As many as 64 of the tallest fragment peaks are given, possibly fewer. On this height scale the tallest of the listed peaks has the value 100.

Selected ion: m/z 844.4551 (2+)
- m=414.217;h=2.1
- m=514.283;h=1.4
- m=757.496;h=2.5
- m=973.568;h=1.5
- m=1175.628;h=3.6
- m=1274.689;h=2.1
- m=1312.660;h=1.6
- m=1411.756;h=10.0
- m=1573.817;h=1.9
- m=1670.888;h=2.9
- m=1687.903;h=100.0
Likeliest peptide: LYHVSDSEGK[+86.0368]LVVR (very low, 35%)
Observed mass: 1686.896 Da
Fragment ions: 414.217 is b3+; 757.496 is y6+; 973.568 is y8+; 1175.628 is y10+; 1274.689 is y11+; 1411.756 is y12+; 1687.903 is precursor+

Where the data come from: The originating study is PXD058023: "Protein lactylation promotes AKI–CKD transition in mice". The sample is from Mus musculus. Sample details: material: kidney. Protease: trypsin. Mass spectrometer used: timsTOF Pro. Fragment m/z values are singly charged equivalents where a charge could be assigned, and as recorded otherwise.